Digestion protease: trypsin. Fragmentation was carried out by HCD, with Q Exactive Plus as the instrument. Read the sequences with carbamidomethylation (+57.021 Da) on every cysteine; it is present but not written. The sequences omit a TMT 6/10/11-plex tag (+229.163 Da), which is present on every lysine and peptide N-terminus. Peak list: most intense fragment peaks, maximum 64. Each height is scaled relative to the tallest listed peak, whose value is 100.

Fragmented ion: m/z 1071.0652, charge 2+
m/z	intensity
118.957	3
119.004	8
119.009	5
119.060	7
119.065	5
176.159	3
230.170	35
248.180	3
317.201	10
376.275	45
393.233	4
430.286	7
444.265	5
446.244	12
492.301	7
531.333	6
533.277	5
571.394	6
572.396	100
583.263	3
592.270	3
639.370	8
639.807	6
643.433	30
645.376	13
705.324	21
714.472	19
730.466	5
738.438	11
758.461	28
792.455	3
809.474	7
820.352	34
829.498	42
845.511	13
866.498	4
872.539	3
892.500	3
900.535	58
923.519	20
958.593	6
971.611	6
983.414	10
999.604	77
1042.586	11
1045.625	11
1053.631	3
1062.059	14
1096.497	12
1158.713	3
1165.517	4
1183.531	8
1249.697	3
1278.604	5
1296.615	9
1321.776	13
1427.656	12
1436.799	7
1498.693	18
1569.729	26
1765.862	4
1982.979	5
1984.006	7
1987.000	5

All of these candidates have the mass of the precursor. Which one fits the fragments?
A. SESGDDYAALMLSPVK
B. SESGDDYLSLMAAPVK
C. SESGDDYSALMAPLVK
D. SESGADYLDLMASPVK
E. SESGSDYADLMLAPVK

Answer: B

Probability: 0.99
Fragment annotation: intact tag at 230.17, b1 at 317.20, y1 at 376.28, b2 at 446.24, b3 at 533.28, y3 at 572.40, y4 at 643.43, b5 at 705.32, y5 at 714.47, b6 at 820.35, y6 at 845.51, y7 at 958.59, b7 at 983.41, y8 at 1045.63, p-H2O++ at 1062.06, b8 at 1096.50, y9 at 1158.71, b9-H2O at 1165.52, b9 at 1183.53, b10-H2O at 1278.60, b10 at 1296.62, y10 at 1321.78, b11 at 1427.66, y11 at 1436.80, b12 at 1498.69, b13 at 1569.73, b15 at 1765.86